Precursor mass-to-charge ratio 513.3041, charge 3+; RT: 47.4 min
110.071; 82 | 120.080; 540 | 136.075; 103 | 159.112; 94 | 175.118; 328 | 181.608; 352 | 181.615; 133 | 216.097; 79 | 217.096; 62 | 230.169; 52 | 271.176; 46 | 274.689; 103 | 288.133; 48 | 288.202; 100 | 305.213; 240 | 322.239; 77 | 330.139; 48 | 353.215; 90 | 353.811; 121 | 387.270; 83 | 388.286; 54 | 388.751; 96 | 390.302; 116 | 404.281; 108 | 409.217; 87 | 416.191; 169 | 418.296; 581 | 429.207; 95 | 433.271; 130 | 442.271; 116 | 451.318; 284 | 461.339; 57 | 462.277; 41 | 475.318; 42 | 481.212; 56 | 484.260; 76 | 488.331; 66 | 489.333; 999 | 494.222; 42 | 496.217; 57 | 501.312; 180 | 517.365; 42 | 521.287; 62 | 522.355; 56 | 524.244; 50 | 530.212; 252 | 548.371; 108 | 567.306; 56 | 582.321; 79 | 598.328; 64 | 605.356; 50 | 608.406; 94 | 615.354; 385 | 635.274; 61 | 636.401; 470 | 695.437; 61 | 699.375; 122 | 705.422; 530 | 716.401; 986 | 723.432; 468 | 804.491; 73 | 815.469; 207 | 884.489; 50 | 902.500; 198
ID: [+304.2071]-LAFSVTNNVIR [99%]
Mods: a TMTpro tag on the N-terminus; Molecular formula: C63[13C]7H117N17[15N]2O19; Monoisotopic mass: 1536.8949 Da; Precursor mass error: -2.9 ppm; Share of listed intensity explained: 67%; Bond coverage: 10 of 10; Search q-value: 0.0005; Protein match: Nucleoporin NUP188 (NUP188, Q5SRE5); Residues: 816-826; Species: Homo sapiens; Measured neutral mass: 1536.890 Da
Peak annotations:
110.071; 82 none | 120.080; 540 imm F | 136.075; 103 none | 159.112; 94 none | 175.118; 328 y1 | 181.608; 352 none | 181.615; 133 none | 216.097; 79 internal-TN | 217.096; 62 none | 230.169; 52 none | 271.176; 46 y2-NH3 | 274.689; 103 none | 288.133; 48 none | 288.202; 100 y2 | 305.213; 240 tag ion | 322.239; 77 none | 330.139; 48 internal-TNN | 353.215; 90 none | 353.811; 121 none | 387.270; 83 y3 | 388.286; 54 none | 388.751; 96 none | 390.302; 116 a1 | 404.281; 108 none | 409.217; 87 none | 416.191; 169 none | 418.296; 581 b1 | 429.207; 95 internal-VTNN | 433.271; 130 none | 442.271; 116 none | 451.318; 284 none | 461.339; 57 a2 | 462.277; 41 none | 475.318; 42 none | 481.212; 56 none | 484.260; 76 none | 488.331; 66 none | 489.333; 999 b2 | 494.222; 42 none | 496.217; 57 none | 501.312; 180 y4 | 517.365; 42 none | 521.287; 62 none | 522.355; 56 none | 524.244; 50 none | 530.212; 252 none | 548.371; 108 none | 567.306; 56 none | 582.321; 79 none | 598.328; 64 y5-NH3 | 605.356; 50 none | 608.406; 94 a3 | 615.354; 385 y5 | 635.274; 61 none | 636.401; 470 b3 | 695.437; 61 a4 | 699.375; 122 y6-NH3 | 705.422; 530 b4-H2O | 716.401; 986 y6 | 723.432; 468 b4 | 804.491; 73 b5-H2O | 815.469; 207 y7 | 884.489; 50 y8-H2O | 902.500; 198 y8

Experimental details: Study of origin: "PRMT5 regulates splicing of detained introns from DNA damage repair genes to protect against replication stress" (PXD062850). The sample was sourced from Homo sapiens. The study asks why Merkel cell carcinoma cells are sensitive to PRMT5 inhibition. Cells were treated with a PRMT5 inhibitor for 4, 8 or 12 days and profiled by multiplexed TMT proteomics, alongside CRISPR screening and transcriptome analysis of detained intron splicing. Sample conditions: material: Merkel cell carcinoma cells. The protease here was trypsin. Instrument = Orbitrap Eclipse; fragmentation = HCD.